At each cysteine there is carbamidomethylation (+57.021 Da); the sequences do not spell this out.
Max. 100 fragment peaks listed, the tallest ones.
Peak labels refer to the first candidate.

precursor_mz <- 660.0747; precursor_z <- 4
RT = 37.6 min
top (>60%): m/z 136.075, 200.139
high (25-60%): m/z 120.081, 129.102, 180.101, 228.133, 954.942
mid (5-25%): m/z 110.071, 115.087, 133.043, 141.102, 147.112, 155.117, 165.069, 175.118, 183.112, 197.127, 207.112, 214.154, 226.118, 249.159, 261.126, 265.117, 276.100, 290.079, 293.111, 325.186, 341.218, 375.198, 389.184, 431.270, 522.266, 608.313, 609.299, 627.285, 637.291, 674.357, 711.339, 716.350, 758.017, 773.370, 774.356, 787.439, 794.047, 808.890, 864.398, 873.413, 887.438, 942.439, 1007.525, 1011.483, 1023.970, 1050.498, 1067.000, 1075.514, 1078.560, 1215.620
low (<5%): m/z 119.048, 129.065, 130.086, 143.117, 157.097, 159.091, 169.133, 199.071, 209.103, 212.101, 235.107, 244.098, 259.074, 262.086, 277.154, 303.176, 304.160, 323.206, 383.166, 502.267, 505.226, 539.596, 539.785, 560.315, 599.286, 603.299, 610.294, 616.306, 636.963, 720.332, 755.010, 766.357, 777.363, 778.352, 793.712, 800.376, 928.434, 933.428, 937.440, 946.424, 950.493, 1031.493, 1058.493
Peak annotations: y_1+ +R (175.118); y_2+ +Q (303.176); y_3+ +K (431.270); y_4+ +E (560.315); y_5+ +N (674.357); y_6+ +L (787.439); y_8+ +GY (1007.525); y_9+ +A (1078.560); y_9++ (539.785); y_10+ +H (1215.620); y_10++ (608.313); y_12++ +SE (716.350); y_13++ +N (773.370); y_14++ +A (808.890); y_14+++ (539.596); y_15++ +E (873.413); y_16++ +Y (954.942); y_16+++ (636.963); y_17++ +L (1011.483); y_18++ +Q (1075.514); y_19+++ +M(ox) (766.357); b_2+ +NI (228.133); b_3+ +L (341.218); b_5+ +M(ox)Q (616.306); y_14-NH3++ (800.376); y_15-H2O++ (864.398); y_16-NH3++ (946.424); y_18-NH3++ (1067.000); b_3-H2O+ (323.206); b_5-NH3+ (599.286); a_2+ (200.139); int. AG (129.065); int. HA (209.103); int. LY-CO (249.159); int. LM(ox) (261.126); int. YE-CO (265.117); int. M(ox)Q (276.100); int. LY (277.154); int. YE (293.111); int. LM(ox)Q (389.184); int. ILM(ox)Q (502.267); H immonium (110.071); Y immonium (136.075); y_16+++ iso1 (637.291)
Best match: NILM(ox)QLYEANSEHAGYLNEKQR
Confidence in the match: 99%
Formula: C113H177N33O38S; Calculated mass: 2636.2653 Da; Protein: SPARC-like protein 1 (SPARCL1, Q14515); Protein positions: 533-554; Taxon: Homo sapiens

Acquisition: The sample originates from Homo sapiens. Recorded for this sample: material: urine; clinical group: healthy; extract: protein fraction (ultrafiltration retentate, digested); fraction: fraction 7-9; method: LC-MS/MS, Q Exactive. Fragmented by HCD.